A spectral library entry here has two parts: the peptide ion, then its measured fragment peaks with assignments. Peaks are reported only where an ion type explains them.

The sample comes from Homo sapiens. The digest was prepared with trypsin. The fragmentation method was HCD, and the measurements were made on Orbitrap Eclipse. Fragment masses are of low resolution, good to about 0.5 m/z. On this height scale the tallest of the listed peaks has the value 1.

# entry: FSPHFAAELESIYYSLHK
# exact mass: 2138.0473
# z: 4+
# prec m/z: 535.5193
#M/Z|Rel. Int.|annotation
199.10|0.11|y3 2+
207.18|0.36|a2
217.09|0.11|b2-H2O
235.15|0.25|b2
284.18|0.23|y2
397.26|0.13|y3
444.24|0.16|b8 2+
469.34|0.16|b4
484.30|0.29|y4
485.26|0.12|y4 13C
647.34|0.60|y5
648.32|0.24|y5 13C
665.34|0.10|b12 2+ or b17 3+
740.39|0.17|b7-H2O
758.38|0.25|b7
759.35|0.13|b7 13C
810.40|1.00|y6
811.38|0.47|y6 13C
887.44|0.76|b8
888.43|0.40|b8 13C
923.54|0.15|y7
1000.50|0.23|b9
1001.46|0.13|b9 13C
1010.48|0.24|y8
1011.49|0.19|y8 13C
1139.60|0.13|y9
Match confidence: near certain

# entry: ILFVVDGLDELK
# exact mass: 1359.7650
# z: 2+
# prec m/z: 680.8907
#M/Z|Rel. Int.|annotation
120.08|0.24|immonium F
147.09|0.09|y1
199.21|0.68|a2
227.18|0.64|b2
260.18|0.08|y2
356.13|0.04|b3-H2O
371.20|0.05|y3-H2O
374.24|0.30|b3
375.18|0.06|b3 13C
389.29|0.07|y3
473.33|0.09|b4
504.28|0.09|y4
617.33|0.05|y5
674.38|0.30|y6
675.36|0.10|y6 13C
789.38|0.51|y7
790.38|0.18|y7 13C
888.48|1.00|y8
889.50|0.46|y8 13C
987.53|0.53|y9
988.53|0.34|y9 13C
1134.59|0.93|y10
1135.58|0.58|y10 13C
1247.69|0.10|y11
Match confidence: near certain

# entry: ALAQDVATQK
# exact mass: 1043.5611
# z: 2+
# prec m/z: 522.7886
#M/Z|Rel. Int.|annotation
129.08|0.07|y1-H2O
130.10|0.10|y1-NH3
147.13|0.06|y1
157.15|0.68|a2
185.18|0.52|b2
256.24|0.11|b3
275.15|0.06|y2
376.24|0.20|y3
430.99|0.12|y8 2+
447.29|0.23|y4
499.25|0.05|b5
546.35|0.17|y5
547.36|0.06|y5 13C
661.37|0.54|y6
662.35|0.16|y6 13C
772.40|0.19|y7-NH3
773.40|0.06|y7-NH3 13C
789.38|0.38|y7
790.38|0.12|y7 13C
842.42|0.06|y8-H2O
843.42|0.11|y8-NH3
860.44|1.00|y8
861.45|0.39|y8 13C
Match confidence: near certain

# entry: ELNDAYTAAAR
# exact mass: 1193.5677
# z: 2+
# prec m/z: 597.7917
#M/Z|Rel. Int.|annotation
136.04|0.07|immonium Y
175.10|0.10|y1
215.12|0.51|a2
225.12|0.12|b2-H2O
243.16|0.16|b2
317.22|0.17|y3
339.17|0.20|b3-H2O
357.12|0.07|b3
388.22|0.27|y4
389.06|0.05|y4 13C
454.24|0.47|b4-H2O
472.14|0.06|b4
489.30|0.74|y5
490.34|0.24|y5 13C
525.30|0.18|b5-H2O
634.26|0.06|y6-H2O
652.36|1.00|y6
653.36|0.46|y6 13C
723.42|0.53|y7
724.38|0.23|y7 13C
838.41|0.44|y8
839.36|0.26|y8 13C
934.44|0.07|y9-H2O
935.41|0.08|y9-NH3
952.48|0.65|y9
953.47|0.42|y9 13C
Match confidence: near certain